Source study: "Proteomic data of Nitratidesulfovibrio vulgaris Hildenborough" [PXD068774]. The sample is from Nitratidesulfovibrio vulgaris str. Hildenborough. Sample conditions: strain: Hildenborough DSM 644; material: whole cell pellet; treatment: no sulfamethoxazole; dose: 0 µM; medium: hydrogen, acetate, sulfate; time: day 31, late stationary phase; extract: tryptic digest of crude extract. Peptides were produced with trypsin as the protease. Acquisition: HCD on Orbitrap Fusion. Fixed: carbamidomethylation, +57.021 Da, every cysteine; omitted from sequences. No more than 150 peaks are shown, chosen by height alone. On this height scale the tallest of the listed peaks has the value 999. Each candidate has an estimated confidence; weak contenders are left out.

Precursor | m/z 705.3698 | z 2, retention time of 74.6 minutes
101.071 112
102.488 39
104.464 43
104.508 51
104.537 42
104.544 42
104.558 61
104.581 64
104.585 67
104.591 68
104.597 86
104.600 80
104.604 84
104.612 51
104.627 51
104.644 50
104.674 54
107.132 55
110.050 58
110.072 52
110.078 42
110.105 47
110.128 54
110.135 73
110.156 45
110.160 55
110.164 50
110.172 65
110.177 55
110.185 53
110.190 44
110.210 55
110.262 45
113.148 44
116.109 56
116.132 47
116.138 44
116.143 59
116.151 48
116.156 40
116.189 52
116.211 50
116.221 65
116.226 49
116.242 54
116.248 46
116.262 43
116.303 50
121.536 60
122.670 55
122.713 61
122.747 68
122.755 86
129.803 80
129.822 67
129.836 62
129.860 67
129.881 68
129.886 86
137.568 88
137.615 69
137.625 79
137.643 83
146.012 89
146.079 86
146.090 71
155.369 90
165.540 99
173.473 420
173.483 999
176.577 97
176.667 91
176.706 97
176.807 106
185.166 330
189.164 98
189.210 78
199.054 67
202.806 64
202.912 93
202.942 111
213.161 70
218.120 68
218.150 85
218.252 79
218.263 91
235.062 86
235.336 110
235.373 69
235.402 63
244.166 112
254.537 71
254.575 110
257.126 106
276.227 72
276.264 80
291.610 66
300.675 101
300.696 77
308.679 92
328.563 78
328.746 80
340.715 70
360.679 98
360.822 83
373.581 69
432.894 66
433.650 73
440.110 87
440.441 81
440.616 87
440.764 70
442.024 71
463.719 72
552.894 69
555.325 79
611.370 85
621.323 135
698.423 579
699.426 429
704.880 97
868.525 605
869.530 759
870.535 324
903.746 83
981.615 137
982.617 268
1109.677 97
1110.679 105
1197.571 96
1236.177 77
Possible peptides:
- VIDFNSLYDVPK, probability 90%
Modified residues: none | Calculated monoisotopic mass: 1408.7238 Da | Precursor error: +0.9 ppm | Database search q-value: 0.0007 | Measured neutral mass: 1408.725 Da | Order taken from the database: V1-I2, D3-L7, Y8-V10, P11-K12
Peak annotations:
185.166,a2
213.161,b2
244.166,y2
621.323,y5
1197.571,y10